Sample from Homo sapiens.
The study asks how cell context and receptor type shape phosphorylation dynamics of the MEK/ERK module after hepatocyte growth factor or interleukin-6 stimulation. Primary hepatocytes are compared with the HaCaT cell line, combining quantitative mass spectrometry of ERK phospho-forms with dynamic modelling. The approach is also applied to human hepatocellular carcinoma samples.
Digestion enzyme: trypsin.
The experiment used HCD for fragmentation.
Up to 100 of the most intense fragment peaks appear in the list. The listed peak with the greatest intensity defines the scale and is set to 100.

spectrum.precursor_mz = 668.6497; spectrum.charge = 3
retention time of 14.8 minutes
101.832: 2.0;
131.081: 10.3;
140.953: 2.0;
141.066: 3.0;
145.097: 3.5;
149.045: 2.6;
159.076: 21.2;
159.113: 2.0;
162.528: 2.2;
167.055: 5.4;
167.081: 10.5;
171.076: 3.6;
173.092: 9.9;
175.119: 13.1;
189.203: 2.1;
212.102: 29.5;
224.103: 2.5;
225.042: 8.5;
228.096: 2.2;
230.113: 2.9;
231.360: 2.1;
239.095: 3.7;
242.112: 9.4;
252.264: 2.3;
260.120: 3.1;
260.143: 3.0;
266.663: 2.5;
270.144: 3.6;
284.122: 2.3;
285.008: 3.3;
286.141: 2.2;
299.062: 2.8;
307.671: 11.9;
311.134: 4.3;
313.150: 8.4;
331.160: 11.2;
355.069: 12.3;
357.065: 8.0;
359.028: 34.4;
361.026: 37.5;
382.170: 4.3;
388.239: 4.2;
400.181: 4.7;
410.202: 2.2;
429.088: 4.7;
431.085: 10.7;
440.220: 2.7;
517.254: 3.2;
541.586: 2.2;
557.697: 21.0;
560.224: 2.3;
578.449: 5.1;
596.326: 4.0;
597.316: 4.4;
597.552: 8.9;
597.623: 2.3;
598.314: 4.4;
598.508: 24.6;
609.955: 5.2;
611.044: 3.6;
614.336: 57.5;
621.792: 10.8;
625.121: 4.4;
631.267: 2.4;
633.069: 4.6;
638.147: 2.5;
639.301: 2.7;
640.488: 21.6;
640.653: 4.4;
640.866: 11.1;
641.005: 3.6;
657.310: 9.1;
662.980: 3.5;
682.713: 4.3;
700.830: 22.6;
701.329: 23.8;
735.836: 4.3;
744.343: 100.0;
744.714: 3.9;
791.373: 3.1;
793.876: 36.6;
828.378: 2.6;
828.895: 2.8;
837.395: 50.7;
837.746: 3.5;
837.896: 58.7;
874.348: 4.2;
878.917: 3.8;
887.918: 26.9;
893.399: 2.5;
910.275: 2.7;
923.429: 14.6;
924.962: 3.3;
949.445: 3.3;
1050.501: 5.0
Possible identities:
  ASATSVSSAGEQAAGDPEGRR | very strong, 99%
Mods: none
Monoisotopic mass: 2002.9304 Da
Precursor error: -1.6 ppm
Intensity explained: 60%
Organism: Homo sapiens
Neutral mass: 2002.927 Da
Residues whose order the peaks leave open: A1-S2, G10-D16, P17-E18, G19-R20
Assignments:
131.081	a2
141.066	b2-H2O
145.097	int AT-CO
159.076	b2
173.092	int AT
175.119	y1
212.102	b3-H2O
230.113	b3
284.122	int PEG
307.671	y5 2+
313.150	b4-H2O
331.160	b4
388.239	y3
400.181	b5-H2O
440.220	int PEGR
517.254	b6
596.326	y5-H2O
614.336	y5
621.792	y12 2+
657.310	y13 2+
662.980	parent-NH3 3+
700.830	y14 2+
701.329	y14 2+ isotope
735.836	y15-NH3 2+
744.343	y15 2+
793.876	y16 2+
837.395	y17 2+
837.896	y17 2+ isotope
878.917	y18-H2O 2+
887.918	y18 2+
923.429	y19 2+